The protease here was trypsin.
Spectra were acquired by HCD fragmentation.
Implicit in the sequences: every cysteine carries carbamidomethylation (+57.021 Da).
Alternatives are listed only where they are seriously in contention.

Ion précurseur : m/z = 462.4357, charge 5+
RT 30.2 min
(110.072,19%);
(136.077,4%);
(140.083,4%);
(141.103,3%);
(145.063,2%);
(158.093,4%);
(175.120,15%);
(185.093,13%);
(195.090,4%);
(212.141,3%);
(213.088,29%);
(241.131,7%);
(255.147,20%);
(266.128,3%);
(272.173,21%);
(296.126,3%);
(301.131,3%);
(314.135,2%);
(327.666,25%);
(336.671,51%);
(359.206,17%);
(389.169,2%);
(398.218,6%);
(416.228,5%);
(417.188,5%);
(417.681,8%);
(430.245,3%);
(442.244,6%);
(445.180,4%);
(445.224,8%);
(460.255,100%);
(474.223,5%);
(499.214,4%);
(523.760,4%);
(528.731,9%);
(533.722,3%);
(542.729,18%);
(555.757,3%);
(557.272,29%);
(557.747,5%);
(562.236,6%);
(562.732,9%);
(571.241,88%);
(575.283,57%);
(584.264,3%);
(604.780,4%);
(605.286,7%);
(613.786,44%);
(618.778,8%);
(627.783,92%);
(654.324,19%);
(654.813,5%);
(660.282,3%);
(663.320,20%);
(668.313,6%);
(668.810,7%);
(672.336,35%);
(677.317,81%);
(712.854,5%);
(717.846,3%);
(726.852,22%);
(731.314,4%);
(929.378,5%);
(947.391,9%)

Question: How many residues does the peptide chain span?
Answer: 22 amino acid residues.

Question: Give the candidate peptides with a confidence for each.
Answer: SGYHQSASEHGLVVIAPDTSPR
P(correct): 99%

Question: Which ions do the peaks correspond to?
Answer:
460.255  y4
627.783  b12++
571.241  b11++
677.317  b13++
575.283  y5
336.671  y6++
672.336  y6
557.272  y5-H2O
213.088  int PD
327.666  y6-H2O++
726.852  b14++
272.173  y2
255.147  y2-NH3
654.324  y6-H2O
110.072  Imm-H
542.729  b10++
359.206  y3
175.120  y1
185.093  int SP
947.391  b9
562.732  b11-NH3++
618.778  b12-H2O++
668.810  b13-NH3++
442.244  y4-H2O
562.236  b11-H2O++
668.313  b13-H2O++
929.378  b9-H2O
158.093  y1-NH3
195.090  int HG
136.077  Imm-Y
731.314  b7
533.722  b10-H2O++
301.131  int YH
266.128  int HQ
717.846  b14-H2O++
660.282  b6
296.126  int PDT-H2O
314.135  int PDT
145.063  b2

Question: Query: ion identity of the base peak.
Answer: You are looking at y4 at m/z 460.255, which corresponds to the last 4 residues (TSPR), charge 1+.